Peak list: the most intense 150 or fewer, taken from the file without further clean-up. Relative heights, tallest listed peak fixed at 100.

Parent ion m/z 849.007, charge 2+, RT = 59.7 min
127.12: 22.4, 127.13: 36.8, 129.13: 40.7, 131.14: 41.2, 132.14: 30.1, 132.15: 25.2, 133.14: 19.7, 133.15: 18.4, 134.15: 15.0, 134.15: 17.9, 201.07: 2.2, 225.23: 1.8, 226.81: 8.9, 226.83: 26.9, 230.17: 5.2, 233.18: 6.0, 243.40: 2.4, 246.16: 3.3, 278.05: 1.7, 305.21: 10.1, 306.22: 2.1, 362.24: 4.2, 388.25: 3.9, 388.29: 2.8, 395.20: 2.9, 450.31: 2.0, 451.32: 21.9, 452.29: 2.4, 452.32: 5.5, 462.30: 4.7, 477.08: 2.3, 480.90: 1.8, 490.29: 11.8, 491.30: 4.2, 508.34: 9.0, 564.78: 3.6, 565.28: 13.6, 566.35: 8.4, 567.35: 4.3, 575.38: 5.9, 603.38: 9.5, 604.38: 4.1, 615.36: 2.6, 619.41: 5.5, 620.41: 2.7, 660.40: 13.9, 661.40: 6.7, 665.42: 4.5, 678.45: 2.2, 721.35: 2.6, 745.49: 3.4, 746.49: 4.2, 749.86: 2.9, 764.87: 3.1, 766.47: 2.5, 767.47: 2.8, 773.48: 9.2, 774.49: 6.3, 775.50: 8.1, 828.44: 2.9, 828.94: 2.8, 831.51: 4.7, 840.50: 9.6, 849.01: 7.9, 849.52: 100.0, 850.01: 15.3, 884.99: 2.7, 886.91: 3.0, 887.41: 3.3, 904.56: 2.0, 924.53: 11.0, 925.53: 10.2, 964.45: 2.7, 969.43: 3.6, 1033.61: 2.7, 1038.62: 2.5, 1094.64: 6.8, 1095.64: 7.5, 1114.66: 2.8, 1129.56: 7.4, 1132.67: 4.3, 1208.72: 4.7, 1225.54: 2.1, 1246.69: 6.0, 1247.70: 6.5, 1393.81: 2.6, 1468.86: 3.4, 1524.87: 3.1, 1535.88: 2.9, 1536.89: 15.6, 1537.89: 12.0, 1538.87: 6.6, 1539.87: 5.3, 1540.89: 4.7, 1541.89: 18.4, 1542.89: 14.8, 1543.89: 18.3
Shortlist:
1) (+304.21)-GQLGIGTTVDK(+304.21), 0.99
Modified residues: a TMTpro tag on the N-terminus and a TMTpro tag on K11 | Matched intensity: 53% | Cleavages seen: 9 of 10 | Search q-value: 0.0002 | Protein match: Putative UVB-resistance protein (Bd2486, Q6MKB8) | Residues: 1059-1069 | Observed mass: 1695.999 Da | Residues whose order the peaks leave open: G6-T7
Identified fragments: 451.32: y1 | 566.35: y2 | 665.42: y3 | 766.47: y4 | 924.53: y6 | 1094.64: y8 | 362.24: b1 | 490.29: b2 | 603.38: b3 | 660.40: b4 | 773.48: b5 | 1246.69: b10 | 462.30: a2 | 575.38: a3 | 840.50: parent-NH3^2 | 849.01: parent^2 | 305.21: whole tag | 127.12: reporter | 127.13: reporter | 129.13: reporter | 131.14: reporter | 132.14: reporter | 132.15: reporter | 133.14: reporter | 133.15: reporter | 134.15: reporter | 134.15: reporter | 306.22: whole tag M+1 | 452.32: y1 M+1 | 491.30: b2 M+1 | 567.35: y2 M+1 | 604.38: b3 M+1 | 661.40: b4 M+1 | 774.49: b5 M+1 | 925.53: y6 M+1 | 1095.64: y8 M+1 | 1247.70: b10 M+1

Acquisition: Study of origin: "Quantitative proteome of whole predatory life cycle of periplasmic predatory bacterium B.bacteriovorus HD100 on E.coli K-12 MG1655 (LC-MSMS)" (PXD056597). The sample was sourced from Bdellovibrio bacteriovorus HD100. Experimental condition: strain: HD100 and K-12 MG1655; material: cell pellet; genotype: wild type; medium: Ca/HEPES buffer. Proteins were proteolysed with trypsin. MS/MS acquired on Orbitrap Fusion Lumos.